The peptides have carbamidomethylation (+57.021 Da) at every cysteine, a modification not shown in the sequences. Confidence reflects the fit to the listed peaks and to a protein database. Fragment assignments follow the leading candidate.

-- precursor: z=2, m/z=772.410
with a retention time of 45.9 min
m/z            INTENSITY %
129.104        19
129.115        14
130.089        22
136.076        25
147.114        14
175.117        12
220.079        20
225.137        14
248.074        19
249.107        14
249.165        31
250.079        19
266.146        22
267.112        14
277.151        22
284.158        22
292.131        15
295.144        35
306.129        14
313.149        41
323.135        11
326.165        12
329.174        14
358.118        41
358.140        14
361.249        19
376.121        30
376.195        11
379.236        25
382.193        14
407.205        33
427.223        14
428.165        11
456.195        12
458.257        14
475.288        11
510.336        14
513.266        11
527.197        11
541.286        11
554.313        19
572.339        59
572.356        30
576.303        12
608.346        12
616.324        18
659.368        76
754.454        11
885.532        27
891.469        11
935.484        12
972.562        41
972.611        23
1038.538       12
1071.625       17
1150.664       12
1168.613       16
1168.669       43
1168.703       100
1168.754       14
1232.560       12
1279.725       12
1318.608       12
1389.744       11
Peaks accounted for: 147.114 (y1) | 361.249 (y3) | 475.288 (y4) | 572.339 (y5) | 659.368 (y6) | 885.532 (y8) | 972.562 (y9) | 1071.625 (y10) | 1168.703 (y11) | 248.074 (b2) | 129.104 (y1-H2O) | 458.257 (y4-NH3) | 754.454 (y7-H2O) | 1150.664 (y11-H2O) | 1279.725 (y12-NH3) | 358.118 (b3-H2O) | 220.079 (a2) | 284.158 (internal-PVS) | 313.149 (internal-SQP)
Candidate sequences:
- CSQPVSILSPNTLK | almost certain
PTMs: only the fixed ones
Calculated mass: 1542.8076 Da
Matched intensity: 43%
Bond coverage: 10 of 13
From protein: Acrosin-binding protein (Acrbp, Q3V140)
Protein positions: 122-135
Taxon: Mus musculus
Precursor neutral mass: 1542.805 Da
Stretches of unproven order: C1-S2, T12-L13

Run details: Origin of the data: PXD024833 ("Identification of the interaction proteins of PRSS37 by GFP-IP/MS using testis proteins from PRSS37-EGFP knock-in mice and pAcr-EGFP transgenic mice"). Species of origin: Mus musculus. Experimental condition: material: testis; genotype: PRSS37-EGFP knock-in heterozygous; extract: anti-GFP immunoprecipitation. Digestion was done with trypsin. MS used: TripleTOF 5600.